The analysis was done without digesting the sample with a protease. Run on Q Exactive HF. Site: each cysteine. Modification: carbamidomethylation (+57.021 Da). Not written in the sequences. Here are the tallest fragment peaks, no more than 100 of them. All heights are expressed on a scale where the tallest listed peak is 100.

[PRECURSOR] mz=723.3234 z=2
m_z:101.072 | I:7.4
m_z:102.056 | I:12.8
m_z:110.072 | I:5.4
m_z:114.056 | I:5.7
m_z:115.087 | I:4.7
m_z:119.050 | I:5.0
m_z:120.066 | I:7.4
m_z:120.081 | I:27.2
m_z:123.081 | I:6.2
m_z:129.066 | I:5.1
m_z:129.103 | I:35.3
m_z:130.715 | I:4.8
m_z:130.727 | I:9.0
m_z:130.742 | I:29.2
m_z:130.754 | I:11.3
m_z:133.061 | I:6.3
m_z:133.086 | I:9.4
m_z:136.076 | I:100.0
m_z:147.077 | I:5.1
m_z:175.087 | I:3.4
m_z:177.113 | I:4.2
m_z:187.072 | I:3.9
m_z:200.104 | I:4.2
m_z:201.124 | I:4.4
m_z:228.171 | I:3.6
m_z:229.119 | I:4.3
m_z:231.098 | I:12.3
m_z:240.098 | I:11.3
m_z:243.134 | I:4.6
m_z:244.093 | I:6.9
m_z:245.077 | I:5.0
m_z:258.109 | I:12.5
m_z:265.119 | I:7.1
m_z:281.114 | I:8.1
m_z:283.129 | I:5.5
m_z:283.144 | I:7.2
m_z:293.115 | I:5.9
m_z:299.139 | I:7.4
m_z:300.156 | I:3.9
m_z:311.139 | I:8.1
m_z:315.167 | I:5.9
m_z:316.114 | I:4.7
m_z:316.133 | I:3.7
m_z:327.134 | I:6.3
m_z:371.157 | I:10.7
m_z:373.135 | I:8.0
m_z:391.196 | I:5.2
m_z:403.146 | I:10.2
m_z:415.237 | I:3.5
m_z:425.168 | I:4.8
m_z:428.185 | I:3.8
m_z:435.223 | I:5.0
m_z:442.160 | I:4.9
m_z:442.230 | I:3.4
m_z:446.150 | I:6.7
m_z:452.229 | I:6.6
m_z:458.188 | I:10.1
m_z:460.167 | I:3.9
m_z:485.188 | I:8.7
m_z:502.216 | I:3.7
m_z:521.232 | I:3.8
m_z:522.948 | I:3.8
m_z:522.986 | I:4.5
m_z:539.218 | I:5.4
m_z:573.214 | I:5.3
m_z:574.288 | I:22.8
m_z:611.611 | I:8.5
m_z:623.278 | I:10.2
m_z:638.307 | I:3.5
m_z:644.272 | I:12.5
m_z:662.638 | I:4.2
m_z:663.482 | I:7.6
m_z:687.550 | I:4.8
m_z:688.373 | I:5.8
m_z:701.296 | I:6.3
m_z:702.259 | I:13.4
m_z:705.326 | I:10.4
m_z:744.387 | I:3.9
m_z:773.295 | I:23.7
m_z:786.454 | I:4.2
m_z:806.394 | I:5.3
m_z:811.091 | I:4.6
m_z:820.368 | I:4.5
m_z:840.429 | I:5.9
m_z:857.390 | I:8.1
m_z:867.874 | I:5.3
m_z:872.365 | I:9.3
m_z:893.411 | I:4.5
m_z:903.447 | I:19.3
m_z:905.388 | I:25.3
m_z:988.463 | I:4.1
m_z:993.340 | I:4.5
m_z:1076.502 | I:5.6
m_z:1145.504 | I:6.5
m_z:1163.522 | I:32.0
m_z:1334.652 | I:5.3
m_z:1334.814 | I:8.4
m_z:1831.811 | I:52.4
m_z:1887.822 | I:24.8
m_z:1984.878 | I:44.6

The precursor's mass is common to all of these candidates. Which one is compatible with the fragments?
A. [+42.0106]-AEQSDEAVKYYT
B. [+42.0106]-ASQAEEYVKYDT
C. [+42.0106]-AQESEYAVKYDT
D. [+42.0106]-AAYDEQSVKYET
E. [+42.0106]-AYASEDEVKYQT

(A)
The number of matched b and y ions is 13 for A, 3 for B, 5 for C, 2 for D and 2 for E.

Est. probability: 99%
Matched peaks:
- y1, 120.066
- y2, 283.129
- y4, 574.288
- y6, 744.387
- y8, 988.463
- b1, 114.056
- b3, 371.157
- b4, 458.188
- b5, 573.214
- b6, 702.259
- b7, 773.295
- b8, 872.365
- b10, 1163.522
- y1-H2O, 102.056
- y2-H2O, 265.119
- y3-H2O, 428.185
- b10-H2O, 1145.504
- EAV internal, 300.156
- DEA internal, 316.114
- SDEA internal, 403.146
- EQSD internal, 460.167
- Imm-Q, 101.072
- Imm-Y, 136.076